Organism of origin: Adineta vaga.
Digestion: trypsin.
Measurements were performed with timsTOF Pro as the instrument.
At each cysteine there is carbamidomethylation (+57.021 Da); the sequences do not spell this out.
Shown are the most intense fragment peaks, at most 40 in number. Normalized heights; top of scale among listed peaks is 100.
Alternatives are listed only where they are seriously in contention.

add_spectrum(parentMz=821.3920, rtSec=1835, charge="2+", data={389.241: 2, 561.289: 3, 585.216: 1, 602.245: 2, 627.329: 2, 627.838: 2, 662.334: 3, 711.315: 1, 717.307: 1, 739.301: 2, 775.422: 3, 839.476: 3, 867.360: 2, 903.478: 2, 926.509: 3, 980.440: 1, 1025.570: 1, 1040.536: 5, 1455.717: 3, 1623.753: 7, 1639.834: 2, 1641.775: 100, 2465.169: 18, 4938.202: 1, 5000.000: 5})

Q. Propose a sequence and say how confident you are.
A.
* GESDNVHQLTGDELK	firm

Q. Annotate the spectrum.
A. 389.241 = y3, 561.289 = y5, 585.216 = b6-NH3, 602.245 = b6, 627.329 = y11 2+, 662.334 = y6, 739.301 = b7, 775.422 = y7, 867.360 = b8, 903.478 = y8, 980.440 = b9, 1040.536 = y9, 1455.717 = y13, 1641.775 = precursor

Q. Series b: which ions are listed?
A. b6, b7, b8 and b9.

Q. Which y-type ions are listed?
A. y3, y5, y6, y7, y8, y9, y11 and y13.